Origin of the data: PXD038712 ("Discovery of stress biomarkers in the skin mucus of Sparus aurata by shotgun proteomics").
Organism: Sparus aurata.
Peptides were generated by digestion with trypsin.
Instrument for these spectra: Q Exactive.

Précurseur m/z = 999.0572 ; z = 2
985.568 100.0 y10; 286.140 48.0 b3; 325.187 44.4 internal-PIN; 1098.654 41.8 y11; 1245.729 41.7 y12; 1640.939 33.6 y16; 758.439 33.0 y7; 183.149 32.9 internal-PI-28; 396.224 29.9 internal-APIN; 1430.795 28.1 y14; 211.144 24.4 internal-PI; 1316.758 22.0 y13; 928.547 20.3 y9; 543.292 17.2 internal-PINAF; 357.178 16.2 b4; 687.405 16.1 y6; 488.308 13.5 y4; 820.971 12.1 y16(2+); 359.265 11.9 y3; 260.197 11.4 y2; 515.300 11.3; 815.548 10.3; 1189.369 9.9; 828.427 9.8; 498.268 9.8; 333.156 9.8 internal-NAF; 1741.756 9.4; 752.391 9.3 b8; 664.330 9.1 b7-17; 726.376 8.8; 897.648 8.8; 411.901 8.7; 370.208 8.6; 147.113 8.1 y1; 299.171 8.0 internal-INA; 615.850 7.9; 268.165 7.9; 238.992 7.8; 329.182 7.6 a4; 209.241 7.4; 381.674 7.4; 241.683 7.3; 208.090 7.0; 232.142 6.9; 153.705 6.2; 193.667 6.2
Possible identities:
1. GDLAPINAFIGGLAAQEVIK [99%]
Calculated monoisotopic mass: 1996.0993 Da | Order not fixed by the main ion series: G1-L3, P5-I6, G12-L13, A15-Q16